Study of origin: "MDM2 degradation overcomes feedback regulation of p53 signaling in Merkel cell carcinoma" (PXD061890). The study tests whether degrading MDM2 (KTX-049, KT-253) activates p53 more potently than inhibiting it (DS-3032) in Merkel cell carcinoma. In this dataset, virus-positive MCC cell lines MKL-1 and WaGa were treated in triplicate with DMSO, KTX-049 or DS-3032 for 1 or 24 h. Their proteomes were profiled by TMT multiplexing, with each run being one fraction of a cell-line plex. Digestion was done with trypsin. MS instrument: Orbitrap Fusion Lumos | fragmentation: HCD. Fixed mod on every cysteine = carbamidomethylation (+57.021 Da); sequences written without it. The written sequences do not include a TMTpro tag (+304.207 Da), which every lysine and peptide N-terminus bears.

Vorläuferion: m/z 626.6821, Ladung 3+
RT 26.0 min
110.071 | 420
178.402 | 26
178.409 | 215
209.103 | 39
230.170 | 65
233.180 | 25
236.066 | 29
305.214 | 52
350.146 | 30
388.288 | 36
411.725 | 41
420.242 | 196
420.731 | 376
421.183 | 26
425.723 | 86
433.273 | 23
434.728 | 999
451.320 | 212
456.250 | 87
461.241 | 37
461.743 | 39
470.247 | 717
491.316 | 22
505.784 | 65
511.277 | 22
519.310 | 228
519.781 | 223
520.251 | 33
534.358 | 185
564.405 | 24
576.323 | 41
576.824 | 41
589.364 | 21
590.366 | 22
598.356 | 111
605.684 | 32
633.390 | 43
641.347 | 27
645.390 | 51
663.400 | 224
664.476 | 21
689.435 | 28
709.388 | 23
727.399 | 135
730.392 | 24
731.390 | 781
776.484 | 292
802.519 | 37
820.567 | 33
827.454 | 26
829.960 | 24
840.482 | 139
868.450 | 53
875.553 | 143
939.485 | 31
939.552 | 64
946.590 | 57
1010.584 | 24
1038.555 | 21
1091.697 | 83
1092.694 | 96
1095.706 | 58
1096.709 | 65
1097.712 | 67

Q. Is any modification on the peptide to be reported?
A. Yes, this peptide carries oxidation on M10.

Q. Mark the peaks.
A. 110.071 (immonium H), 209.103 (int. HA), 305.214 (tag ion), 350.146 (int. PDH), 420.242 (b1+), 421.183 (int. PDHA), 425.723 (b5-H2O++), 434.728 (b5++), 451.320 (y1+), 461.241 (b6-H2O++), 461.743 (b6-H2O++ iso1), 470.247 (b6++), 491.316 (a2+), 519.310 (b2+), 519.781 (b7++), 520.251 (int. PDHAV), 534.358 (y2-CH4SO+), 576.323 (b8++), 576.824 (b8++ iso1), 598.356 (y2+), 663.400 (y3-CH4SO+), 709.388 (y3-H2O+), 727.399 (y3+), 731.390 (b4+), 776.484 (y4-CH4SO+), 840.482 (y4+), 868.450 (b5+), 875.553 (y5-CH4SO+), 939.485 (b6+), 939.552 (y5+), 946.590 (y6-CH4SO+), 1010.584 (y6+), 1038.555 (b7+)

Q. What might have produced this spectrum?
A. DVPDHAVLEM(+15.99)K
Conf.: almost certain
Next best: none in contention

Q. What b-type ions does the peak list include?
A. b1, b2, b4, b5, b6, b7 and b8.

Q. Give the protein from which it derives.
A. Heterogeneous nuclear ribonucleoprotein U-like protein 1 (HNRNPUL1, Q9BUJ2), residues 552 to 562.

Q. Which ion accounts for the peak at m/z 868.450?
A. The ion b5+ accounts for m/z 868.450: the first 5 residues (DVPDH), charge 1+.

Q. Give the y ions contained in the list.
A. y1, y2, y3, y4, y5 and y6.